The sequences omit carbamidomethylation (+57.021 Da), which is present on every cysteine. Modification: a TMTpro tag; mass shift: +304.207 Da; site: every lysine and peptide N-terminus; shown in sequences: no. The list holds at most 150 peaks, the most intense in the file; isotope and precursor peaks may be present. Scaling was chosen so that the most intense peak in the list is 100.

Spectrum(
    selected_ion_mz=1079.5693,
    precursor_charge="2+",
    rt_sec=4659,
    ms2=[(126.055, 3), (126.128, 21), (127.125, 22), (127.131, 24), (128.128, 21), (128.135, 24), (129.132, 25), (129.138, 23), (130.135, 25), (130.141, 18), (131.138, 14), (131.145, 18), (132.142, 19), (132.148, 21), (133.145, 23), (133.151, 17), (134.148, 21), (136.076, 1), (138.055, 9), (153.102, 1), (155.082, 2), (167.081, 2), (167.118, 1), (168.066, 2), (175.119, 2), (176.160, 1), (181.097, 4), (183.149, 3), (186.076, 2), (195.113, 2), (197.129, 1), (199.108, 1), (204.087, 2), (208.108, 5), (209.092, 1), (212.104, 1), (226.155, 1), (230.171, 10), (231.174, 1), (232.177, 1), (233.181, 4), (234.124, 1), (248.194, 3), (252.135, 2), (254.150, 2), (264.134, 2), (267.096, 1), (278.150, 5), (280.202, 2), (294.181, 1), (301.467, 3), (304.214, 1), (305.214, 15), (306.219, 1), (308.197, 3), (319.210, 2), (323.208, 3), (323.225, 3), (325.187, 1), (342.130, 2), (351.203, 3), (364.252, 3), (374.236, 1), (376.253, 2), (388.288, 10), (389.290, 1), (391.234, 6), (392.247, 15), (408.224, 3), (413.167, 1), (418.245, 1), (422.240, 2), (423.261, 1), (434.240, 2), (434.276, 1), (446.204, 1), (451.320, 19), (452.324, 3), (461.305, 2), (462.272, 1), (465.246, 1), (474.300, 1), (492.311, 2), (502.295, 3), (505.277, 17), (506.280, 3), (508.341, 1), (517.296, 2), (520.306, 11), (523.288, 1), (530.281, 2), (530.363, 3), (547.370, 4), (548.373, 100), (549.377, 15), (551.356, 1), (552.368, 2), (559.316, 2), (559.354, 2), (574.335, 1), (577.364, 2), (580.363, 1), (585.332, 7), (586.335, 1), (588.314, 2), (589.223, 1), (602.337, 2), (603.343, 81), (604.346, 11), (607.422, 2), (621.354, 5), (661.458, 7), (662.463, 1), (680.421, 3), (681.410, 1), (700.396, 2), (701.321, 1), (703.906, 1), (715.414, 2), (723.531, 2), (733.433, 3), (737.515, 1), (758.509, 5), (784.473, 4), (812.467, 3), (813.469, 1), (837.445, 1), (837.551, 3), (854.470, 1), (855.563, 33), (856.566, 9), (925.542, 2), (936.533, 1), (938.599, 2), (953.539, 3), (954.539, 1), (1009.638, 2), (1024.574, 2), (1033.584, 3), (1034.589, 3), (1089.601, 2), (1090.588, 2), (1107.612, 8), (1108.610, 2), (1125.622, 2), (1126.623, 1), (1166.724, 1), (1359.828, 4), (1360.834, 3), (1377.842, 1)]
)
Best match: SQT[Phospho]PPGVAT[Phospho]PPIPK [99%]
Chemical formula: C79[13C]14H156N18[15N]4O31P2
Explained intensity: 77%
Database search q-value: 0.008
Observed mass: 2157.124 Da
Order not shown by the fragments: P4-V7, A8-T9
Ion assignments: 451.320 = y1 | 548.373 = y2 | 661.458 = y3 | 758.509 = y4 | 855.563 = y5 | 1107.612 = y7 | 392.247 = b1 | 520.306 = b2 | 701.321 = b3 | 530.363 = y2-H2O | 938.599 = y6-H3PO4 | 1009.638 = y7-H3PO4 | 1089.601 = y7-H2O | 1090.588 = y7-NH3 | 1359.828 = y11-H3PO4 | 680.421 = y11-H3PO4^2+ | 502.295 = b2-H2O | 603.343 = b3-H3PO4 | 700.396 = b4-H3PO4 | 854.470 = b6-H3PO4 | 953.539 = b7-H3PO4 | 1024.574 = b8-H3PO4 | 364.252 = a1 | 492.311 = a2 | 155.082 = int. PG | 167.118 = int. PP-CO | 195.113 = int. PP | 252.135 = int. PPG | 254.150 = int. PGV | 308.197 = int. PPI | 325.187 = int. PGVA | 351.203 = int. PPGV | 422.240 = int. PPGVA | 305.214 = tag ion | 126.128 = reporter ion | 127.125 = reporter ion | 127.131 = reporter ion | 128.128 = reporter ion | 128.135 = reporter ion | 129.132 = reporter ion | 129.138 = reporter ion | 130.135 = reporter ion | 130.141 = reporter ion | 131.138 = reporter ion | 131.145 = reporter ion | 132.142 = reporter ion | 132.148 = reporter ion | 133.145 = reporter ion | 133.151 = reporter ion | 134.148 = reporter ion | 306.219 = tag ion M+1 | 452.324 = y1 M+1 | 549.377 = y2 M+1 | 604.346 = b3-H3PO4 M+1 | 662.463 = y3 M+1 | 856.566 = y5 M+1 | 954.539 = b7-H3PO4 M+1 | 1108.610 = y7 M+1 | 1360.834 = y11-H3PO4 M+1

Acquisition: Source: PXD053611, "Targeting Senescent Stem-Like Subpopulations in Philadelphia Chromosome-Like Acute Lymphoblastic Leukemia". Source species: Mus musculus. Recorded for this sample: run type: fraction series; material: leukemia cells from xenograft; health: CRLF2-rearranged Ph-like B-cell acute lymphoblastic leukemia; treatment: ruxolitinib in vivo; extract: TiO2 phosphopeptide enrichment; mixed channels: ruxolitinib 0, 3, 7, 28, 56 days in two xenograft models; fraction: 13. The digesting enzyme was trypsin. Note that the data were acquired on Q Exactive HF with HCD fragmentation.